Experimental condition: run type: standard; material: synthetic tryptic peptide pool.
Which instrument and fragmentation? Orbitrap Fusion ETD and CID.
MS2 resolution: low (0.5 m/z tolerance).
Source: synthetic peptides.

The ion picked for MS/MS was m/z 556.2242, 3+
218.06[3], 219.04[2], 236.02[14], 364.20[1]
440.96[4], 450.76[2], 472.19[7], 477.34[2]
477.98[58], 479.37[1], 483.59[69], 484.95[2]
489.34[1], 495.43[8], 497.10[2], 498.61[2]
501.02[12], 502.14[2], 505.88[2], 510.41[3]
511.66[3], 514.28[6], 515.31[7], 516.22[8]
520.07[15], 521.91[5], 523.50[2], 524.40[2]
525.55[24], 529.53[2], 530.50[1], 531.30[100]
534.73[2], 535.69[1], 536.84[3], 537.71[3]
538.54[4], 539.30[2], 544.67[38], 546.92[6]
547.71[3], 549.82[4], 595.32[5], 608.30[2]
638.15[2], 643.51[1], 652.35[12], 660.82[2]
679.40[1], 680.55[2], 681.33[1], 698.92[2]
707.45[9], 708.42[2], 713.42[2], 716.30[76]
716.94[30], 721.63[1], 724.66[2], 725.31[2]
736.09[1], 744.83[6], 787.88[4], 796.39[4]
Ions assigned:
  218.06 y2-H2O
  236.02 y2
  450.76 b8²⁺
  477.98 y4 or b12³⁺
  515.31 b9²⁺
  525.55 b13-H2O³⁺ or b13-NH3³⁺
  531.30 b13³⁺
  595.32 b10²⁺
  652.35 b11²⁺
  707.45 b12-H2O²⁺
  716.30 b12²⁺
  796.39 b13²⁺
Candidate: SHTGEKPYEC[Carbamidomethyl]NQC[Carbamidomethyl]G (0.98)
Modified residues: carbamidomethylation on C10 and carbamidomethylation on C13
Chemical formula: C66H99N21O26S2
Calculated mass: 1665.6512 Da
Cleavages seen: 6 of 13
Precursor neutral mass: 1665.651 Da
Termini: one end was not made by the enzyme
Stretches of unproven order: S1-Y8